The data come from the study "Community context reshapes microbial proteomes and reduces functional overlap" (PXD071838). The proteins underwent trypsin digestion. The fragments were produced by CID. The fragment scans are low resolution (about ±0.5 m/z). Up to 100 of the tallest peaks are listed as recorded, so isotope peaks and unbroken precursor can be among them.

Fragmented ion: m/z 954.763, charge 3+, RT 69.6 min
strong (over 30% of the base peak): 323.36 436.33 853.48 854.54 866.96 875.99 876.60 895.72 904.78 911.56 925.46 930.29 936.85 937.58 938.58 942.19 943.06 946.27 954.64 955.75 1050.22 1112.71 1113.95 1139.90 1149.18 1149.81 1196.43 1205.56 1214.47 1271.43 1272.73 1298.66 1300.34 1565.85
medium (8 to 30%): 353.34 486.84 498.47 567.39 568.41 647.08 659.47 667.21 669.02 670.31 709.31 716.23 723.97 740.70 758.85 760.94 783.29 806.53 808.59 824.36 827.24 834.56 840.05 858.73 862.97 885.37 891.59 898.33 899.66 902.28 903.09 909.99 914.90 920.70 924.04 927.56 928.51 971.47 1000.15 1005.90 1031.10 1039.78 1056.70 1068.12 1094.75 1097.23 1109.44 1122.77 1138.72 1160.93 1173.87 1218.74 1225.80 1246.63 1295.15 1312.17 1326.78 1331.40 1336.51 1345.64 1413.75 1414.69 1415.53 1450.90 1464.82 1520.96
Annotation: y3 +NFR at 436.33; y4 +M at 567.39; y7 +SQA at 853.48; y10 +GSD at 1112.71; y11 +W at 1298.66; y12 +D at 1413.75; y15^2 +PTL at 862.97; y16^2 +D at 920.70; b10 at 1138.72; b12^2 +PT at 669.02; b14^2 +LD at 783.29; b15^2 +W at 875.99; b16^2 +G at 904.78; b18^2 +SD at 1005.90; b22^2 at 1214.47; b23^2 +N at 1271.43; b8-NH3 at 891.59; y12+i at 1414.69
Top candidate: VFLHPNAEDDPTLDWGSDSQAMNFR
Match confidence: 90%
Could also be: none
Formula: C125H180N34O42S
Calculated monoisotopic mass: 2861.2715 Da
Cleavages seen: 11 of 24
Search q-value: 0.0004
Protein match: Listeria/Bacterioides repeat-containing protein (SAMN02745229_03511, A0A1M6DFM6)
Position in protein: 1192-1216
Taxon: Butyrivibrio fibrisolvens
Residues whose order the peaks leave open: V1-D9, P11-T12, S17-D18, S19-A21, F24-R25